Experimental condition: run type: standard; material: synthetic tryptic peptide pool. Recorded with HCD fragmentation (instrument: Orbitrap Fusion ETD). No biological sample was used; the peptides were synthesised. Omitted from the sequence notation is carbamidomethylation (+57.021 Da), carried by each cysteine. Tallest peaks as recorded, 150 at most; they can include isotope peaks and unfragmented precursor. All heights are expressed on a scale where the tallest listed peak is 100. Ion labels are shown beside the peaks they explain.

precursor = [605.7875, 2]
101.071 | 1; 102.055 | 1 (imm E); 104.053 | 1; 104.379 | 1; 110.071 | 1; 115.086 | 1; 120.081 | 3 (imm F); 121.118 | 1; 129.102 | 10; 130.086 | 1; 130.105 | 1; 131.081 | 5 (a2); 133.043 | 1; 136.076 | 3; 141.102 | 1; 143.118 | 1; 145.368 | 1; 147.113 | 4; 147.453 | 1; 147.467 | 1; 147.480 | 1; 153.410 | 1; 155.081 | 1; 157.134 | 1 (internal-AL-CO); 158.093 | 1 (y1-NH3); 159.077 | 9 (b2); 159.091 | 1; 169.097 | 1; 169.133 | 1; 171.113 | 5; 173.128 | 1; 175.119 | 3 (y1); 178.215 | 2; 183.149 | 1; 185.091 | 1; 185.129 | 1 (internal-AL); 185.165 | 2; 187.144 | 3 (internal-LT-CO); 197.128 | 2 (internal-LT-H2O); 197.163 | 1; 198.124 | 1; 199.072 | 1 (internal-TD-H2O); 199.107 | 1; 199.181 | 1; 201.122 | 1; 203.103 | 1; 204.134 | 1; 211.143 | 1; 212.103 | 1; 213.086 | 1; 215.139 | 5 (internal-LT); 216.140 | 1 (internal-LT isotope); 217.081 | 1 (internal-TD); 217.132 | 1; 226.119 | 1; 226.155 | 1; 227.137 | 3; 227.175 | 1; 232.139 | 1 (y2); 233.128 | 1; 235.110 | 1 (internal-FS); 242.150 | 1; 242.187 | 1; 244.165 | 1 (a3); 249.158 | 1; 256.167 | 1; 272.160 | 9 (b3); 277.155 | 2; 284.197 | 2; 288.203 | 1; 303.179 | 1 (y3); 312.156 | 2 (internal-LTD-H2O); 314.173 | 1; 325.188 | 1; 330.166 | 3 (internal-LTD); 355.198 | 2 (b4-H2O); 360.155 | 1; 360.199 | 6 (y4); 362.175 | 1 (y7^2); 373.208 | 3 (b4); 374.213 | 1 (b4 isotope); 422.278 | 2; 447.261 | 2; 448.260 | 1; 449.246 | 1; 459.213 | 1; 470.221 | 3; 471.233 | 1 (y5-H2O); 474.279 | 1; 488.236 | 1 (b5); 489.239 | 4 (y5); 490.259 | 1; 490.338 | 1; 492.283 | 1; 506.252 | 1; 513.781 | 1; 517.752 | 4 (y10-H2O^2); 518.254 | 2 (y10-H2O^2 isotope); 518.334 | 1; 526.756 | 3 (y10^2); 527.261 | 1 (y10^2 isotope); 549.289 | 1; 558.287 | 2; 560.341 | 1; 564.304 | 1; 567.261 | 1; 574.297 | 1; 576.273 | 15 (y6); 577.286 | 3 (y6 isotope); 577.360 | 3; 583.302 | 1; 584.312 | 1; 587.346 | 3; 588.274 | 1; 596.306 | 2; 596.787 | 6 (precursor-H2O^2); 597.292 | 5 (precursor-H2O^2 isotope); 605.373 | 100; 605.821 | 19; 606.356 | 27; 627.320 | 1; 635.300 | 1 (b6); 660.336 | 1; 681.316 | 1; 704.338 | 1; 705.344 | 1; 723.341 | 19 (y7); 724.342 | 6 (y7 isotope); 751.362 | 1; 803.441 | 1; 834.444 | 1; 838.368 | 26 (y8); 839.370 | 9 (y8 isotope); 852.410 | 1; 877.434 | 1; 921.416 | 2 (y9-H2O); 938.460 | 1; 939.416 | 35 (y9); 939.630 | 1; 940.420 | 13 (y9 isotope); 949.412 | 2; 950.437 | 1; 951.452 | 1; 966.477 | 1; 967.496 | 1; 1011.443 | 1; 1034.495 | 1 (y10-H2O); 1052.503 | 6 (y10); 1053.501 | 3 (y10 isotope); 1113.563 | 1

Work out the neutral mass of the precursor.
The m/z less the proton mass (1.00728), all multiplied by 2, is 1209.560 Da.

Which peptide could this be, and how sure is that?
SALTDFSEGAGR (99%)